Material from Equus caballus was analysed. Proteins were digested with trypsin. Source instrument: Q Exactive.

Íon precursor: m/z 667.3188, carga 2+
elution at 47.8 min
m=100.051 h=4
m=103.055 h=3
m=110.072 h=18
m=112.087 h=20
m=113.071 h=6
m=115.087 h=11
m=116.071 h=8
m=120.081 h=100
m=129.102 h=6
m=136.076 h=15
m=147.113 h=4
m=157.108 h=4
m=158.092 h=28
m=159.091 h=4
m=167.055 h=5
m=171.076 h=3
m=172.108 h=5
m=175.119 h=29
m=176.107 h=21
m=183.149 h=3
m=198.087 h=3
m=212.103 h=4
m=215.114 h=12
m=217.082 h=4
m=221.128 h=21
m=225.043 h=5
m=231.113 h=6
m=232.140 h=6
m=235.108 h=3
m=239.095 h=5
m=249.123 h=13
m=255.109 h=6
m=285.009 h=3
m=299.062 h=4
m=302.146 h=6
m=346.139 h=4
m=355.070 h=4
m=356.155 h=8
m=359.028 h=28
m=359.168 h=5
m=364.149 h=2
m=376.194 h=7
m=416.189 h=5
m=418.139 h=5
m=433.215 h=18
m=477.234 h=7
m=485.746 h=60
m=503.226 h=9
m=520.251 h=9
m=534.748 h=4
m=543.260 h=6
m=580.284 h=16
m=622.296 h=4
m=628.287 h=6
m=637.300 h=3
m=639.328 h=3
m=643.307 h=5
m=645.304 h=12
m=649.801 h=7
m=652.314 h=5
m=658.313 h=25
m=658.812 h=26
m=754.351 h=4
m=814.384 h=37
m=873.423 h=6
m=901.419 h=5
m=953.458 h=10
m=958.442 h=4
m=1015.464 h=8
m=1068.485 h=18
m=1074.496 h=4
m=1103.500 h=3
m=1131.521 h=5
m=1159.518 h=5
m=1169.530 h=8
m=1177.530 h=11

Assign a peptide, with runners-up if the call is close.
FTDRFSFGGSGR, probability 99%

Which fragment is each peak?
175.119 → y1 +R
232.140 → y2 +G
376.194 → y4 +GS
433.215 → y5 +G
580.284 → y6 +F
814.384 → y8 +FS
485.746 → y9(2+) +R
543.260 → y10(2+) +D
249.123 → b2 +FT
364.149 → b3 +D
520.251 → b4 +R
754.351 → b6 +FS
901.419 → b7 +F
958.442 → b8 +G
1015.464 → b9 +G
1159.518 → b11 +SG
157.108 → y1-H2O
158.092 → y1-NH3
215.114 → y2-NH3
302.146 → y3-NH3
359.168 → y4-NH3
416.189 → y5-NH3
953.458 → y9-NH3
477.234 → y9-NH3(2+)
1068.485 → y10-NH3
534.748 → y10-NH3(2+)
1169.530 → y11-NH3
231.113 → b2-H2O
346.139 → b3-H2O
503.226 → b4-NH3
221.128 → a2
873.423 → a7
1131.521 → a11
658.313 → precursor-H2O(2+)
217.082 → int. TD
235.108 → int. FS
112.087 → immonium R-NH3
120.081 → immonium F
658.812 → precursor-H2O(2+) 13C